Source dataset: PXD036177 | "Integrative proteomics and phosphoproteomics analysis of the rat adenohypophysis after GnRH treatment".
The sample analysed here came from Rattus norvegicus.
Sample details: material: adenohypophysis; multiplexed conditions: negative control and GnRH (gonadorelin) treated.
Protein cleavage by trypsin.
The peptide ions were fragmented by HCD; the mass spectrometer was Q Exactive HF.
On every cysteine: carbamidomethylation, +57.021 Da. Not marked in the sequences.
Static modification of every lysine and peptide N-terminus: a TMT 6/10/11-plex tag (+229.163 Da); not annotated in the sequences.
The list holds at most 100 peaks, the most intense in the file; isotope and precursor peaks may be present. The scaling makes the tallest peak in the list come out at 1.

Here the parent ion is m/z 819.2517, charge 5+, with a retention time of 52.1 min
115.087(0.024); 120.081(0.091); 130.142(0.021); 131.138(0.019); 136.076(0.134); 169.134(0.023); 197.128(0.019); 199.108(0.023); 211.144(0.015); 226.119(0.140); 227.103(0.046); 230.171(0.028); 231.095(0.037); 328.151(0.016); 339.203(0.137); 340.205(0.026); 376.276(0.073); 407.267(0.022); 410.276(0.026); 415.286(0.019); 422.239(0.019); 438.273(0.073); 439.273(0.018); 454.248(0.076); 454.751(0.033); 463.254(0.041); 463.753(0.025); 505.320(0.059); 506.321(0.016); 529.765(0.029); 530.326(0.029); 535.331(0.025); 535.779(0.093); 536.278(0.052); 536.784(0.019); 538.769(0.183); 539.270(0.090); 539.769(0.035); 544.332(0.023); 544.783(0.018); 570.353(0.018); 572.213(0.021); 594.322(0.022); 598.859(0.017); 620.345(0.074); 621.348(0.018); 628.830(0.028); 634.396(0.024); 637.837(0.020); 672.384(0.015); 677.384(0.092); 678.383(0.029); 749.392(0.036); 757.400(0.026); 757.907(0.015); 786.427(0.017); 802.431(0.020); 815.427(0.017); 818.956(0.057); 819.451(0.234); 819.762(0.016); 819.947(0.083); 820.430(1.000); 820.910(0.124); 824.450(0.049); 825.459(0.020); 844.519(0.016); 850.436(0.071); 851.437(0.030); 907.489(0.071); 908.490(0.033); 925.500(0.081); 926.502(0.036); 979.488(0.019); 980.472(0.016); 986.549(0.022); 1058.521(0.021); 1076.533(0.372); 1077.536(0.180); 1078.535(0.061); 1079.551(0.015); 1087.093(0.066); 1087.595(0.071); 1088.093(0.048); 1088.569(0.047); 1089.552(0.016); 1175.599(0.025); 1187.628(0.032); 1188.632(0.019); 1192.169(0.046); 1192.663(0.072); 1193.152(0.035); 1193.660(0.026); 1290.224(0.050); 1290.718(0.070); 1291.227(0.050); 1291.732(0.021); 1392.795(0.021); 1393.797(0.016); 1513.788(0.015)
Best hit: AASAFFTYVSLNQEGKPLPVPQLVPETEDEK
Match probability: 99%
Mods: only the fixed ones
Elemental formula: C179[13C]12H298N39[15N]3O56
Monoisotopic mass: 4091.2075 Da
Error: +3.6 ppm
Matched intensity: 60%
Bond coverage: 16 of 30
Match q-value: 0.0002
Protein: Cytosolic acyl coenzyme A thioester hydrolase (Acot7, Q64559)
Protein's organism: Rattus norvegicus
Measured neutral mass: 4091.222 Da
Stretches of unproven order: A1-F5, S10-K16, P17-L18, P19-V20, P21-L23
Peak identities: 120.081 = imm F | 130.142 = tag reporter | 131.138 = tag reporter | 136.076 = imm Y | 169.134 = internal PV-CO | 197.128 = internal PV | 199.108 = internal PE-CO | 211.144 = internal PL | 226.119 = internal PQ | 227.103 = internal PE | 230.171 = cleaved tag | 328.151 = internal PET | 339.203 = internal PQL | 340.205 = internal PQL isotope | 376.276 = y1 | 407.267 = internal PLPV | 415.286 = internal GK | 422.239 = internal PVPQ | 438.273 = internal VPQL | 439.273 = internal VPQL isotope | 463.254 = internal YVSL | 505.320 = y2 | 506.321 = y2 isotope | 529.765 = y7-H2O++ | 538.769 = y7++ | 539.270 = y7++ isotope | 539.769 = y7++ 2nd isotope | 544.332 = internal EGK | 620.345 = y3 | 621.348 = y3 isotope | 634.396 = internal PVPQLV | 672.384 = internal QEGK | 677.384 = b5 | 678.383 = b5 isotope | 749.392 = y4 | 757.400 = y11++ | 757.907 = y11++ isotope | 824.450 = b6 | 825.459 = b6 isotope | 850.436 = y5 | 851.437 = y5 isotope | 907.489 = b7-H2O | 908.490 = b7-H2O isotope | 925.500 = b7 | 926.502 = b7 isotope | 979.488 = y6 | 1058.521 = y7-H2O | 1076.533 = y7 | 1077.536 = y7 isotope | 1078.535 = y7 2nd isotope | 1087.093 = b16++ | 1087.595 = b16++ isotope | 1088.093 = b16++ 2nd isotope | 1088.569 = b8 | 1175.599 = y8 | 1187.628 = b9 | 1188.632 = b9 isotope | 1192.169 = b18++ | 1192.663 = b18++ isotope | 1290.224 = b20++ | 1290.718 = b20++ isotope | 1291.227 = b20++ 2nd isotope | 1291.732 = b20++ 3rd isotope | 1513.788 = y11